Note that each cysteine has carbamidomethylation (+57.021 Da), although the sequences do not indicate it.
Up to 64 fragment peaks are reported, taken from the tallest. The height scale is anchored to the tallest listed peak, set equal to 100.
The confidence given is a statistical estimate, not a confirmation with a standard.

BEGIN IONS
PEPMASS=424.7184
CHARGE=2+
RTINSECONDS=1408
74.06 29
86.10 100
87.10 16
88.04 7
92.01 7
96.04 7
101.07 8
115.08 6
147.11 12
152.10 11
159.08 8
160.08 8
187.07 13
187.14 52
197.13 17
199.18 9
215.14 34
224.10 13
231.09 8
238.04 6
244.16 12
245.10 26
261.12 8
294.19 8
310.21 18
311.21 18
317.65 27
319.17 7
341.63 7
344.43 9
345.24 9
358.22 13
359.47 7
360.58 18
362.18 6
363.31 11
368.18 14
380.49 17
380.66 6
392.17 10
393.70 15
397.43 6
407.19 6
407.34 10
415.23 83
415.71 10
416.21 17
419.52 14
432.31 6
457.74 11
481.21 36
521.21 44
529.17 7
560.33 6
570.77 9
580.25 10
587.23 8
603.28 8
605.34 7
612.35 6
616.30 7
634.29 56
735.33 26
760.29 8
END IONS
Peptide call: LTICEGR [fair, 80%]
Observed mass: 847.422 Da
Assignments:
Imm-T 74.06
Imm-L/I 86.10
Imm-L/I isotope 87.10
a2 187.14
b2-H2O 197.13
b2 215.14
b3-H2O 310.21
y5^2 317.65
y6^2 368.18
precursor-H2O^2 415.71
y4 521.21
y5 634.29
y6 735.33

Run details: Taxonomy: Morus alba. The sample: material: suspension culture cells; extract: total protein, phenol extraction, tryptic digest; treatment: control (unelicited); time: 24 h. For digestion, trypsin was used. Mass spectrometer: 6550 iFunnel Q-TOF LC/MS. Fragmentation method: CID.